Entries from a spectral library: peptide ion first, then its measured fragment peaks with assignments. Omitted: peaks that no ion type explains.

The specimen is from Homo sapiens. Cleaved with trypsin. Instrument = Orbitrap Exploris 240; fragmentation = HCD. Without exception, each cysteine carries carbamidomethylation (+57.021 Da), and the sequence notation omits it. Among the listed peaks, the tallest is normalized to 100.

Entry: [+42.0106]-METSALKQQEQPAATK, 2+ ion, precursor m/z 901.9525
102.055 14 immonium E
129.102 38 y1-H2O
130.086 8 y1-NH3
146.063 11 a1
147.113 21 y1
169.097 16 internal-PA
174.058 31 b1
240.133 17 internal-PAA
248.160 42 y2
303.101 29 b2
319.197 34 y3
341.181 15 internal-PAAT
386.138 10 b3-H2O
390.235 8 y4
404.148 30 b3
469.279 8 y5-H2O
473.169 45 b4-H2O
487.287 100 y5
491.177 8 b4
544.206 75 b5-H2O
562.216 18 b5
564.805 9 y10²⁺
598.320 19 y6-NH3
675.299 12 b6
744.388 11 y7
750.906 9 y14²⁺
855.425 9 y8-NH3
872.452 15 y8
892.946 12 parent-H2O²⁺
893.443 18 parent-NH3²⁺
913.453 8 b8-H2O
983.486 21 y9-NH3
1000.508 27 y9
1128.601 33 y10
1241.684 17 y11
1316.616 10 b11
ID confidence: 99%

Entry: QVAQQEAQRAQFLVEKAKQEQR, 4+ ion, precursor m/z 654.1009
101.071 16 a1
102.055 18 immonium E
120.081 28 immonium F
175.119 29 y1
200.103 20 internal-AQ
200.140 40 a2
228.135 22 b2
303.177 28 y2
560.280 23 y4
611.305 15 b11-NH3²⁺
649.599 91 parent-H2O⁴⁺
649.851 100 parent-NH3⁴⁺
687.036 23 y17³⁺
688.370 17 y5
729.720 33 y18³⁺
759.406 32 y6
772.400 21 y19³⁺
796.094 52 y20³⁺
887.491 17 y7
1016.537 16 y8
ID confidence: 99%

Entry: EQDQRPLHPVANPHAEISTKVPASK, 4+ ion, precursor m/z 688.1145
110.072 75 immonium H
129.102 47 y1-H2O
147.113 14 y1
169.133 29 internal-PV-CO
197.128 12 internal-PV
234.144 26 y2
235.119 10 internal-HP
382.208 14 internal-PVAN
402.235 100 y4
493.743 12 b8-H2O²⁺
501.302 13 y5
502.750 29 b8²⁺
582.656 25 y17³⁺
607.299 26 b16³⁺
682.880 17 y13²⁺
683.613 16 parent-H2O⁴⁺
683.863 41 parent-NH3⁴⁺
684.112 24 parent-NH3⁴⁺ 13C
684.839 11 b12-NH3²⁺
693.350 33 b12²⁺
775.417 16 y15²⁺
849.422 16 b7-H2O
867.431 23 b7
873.481 31 y17²⁺
930.561 14 y9
986.479 14 b8-H2O
1004.490 46 b8
1059.610 14 y10
1130.639 15 y11
ID confidence: 99%